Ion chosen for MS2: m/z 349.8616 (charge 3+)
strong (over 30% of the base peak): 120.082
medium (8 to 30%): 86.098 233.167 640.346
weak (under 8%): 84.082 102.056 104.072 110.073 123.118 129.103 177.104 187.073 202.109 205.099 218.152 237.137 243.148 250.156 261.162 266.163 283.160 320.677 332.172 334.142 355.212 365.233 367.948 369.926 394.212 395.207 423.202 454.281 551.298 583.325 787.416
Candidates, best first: {"FLFGEVHKA": "99%"}
Modified residues: none
Calculated mass: 1046.5549 Da
Error: +7.7 ppm
Intensity explained: 91%
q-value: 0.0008
Source protein: Protein MCM10 homolog (MCM10, Q7L590)
Residues: 333-341
Order not shown by the fragments: F1-L2, K8-A9
Peaks accounted for: 120.08 -> imm F, 86.10 -> imm L/I, 233.17 -> a2, 640.35 -> y6, 110.07 -> imm H, 355.21 -> y3, 266.16 -> HK internal, 218.15 -> y2, 423.20 -> GEVH internal, 394.21 -> y7^2+, 205.10 -> FG internal, 243.15 -> b2-H2O, 454.28 -> y4, 261.16 -> b2, 177.10 -> FG-CO internal, 237.14 -> VH internal, 320.68 -> y6^2+, 84.08 -> imm K-NH3, 787.42 -> y7, 102.06 -> imm E, 334.14 -> FGE internal, 187.07 -> GE internal, 283.16 -> y5-H2O^2+, 365.23 -> VHK internal, 583.33 -> y5

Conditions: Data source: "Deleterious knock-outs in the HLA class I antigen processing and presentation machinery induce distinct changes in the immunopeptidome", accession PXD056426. Organism: Homo sapiens. The sample: strain: HAP1; material: cultured cells; extract: HLA class I immunopeptides (W6/32 immunoprecipitation). Take into account that no protease digestion was applied to these peptides. The peptide ions were fragmented by HCD; the mass spectrometer was Q Exactive HF.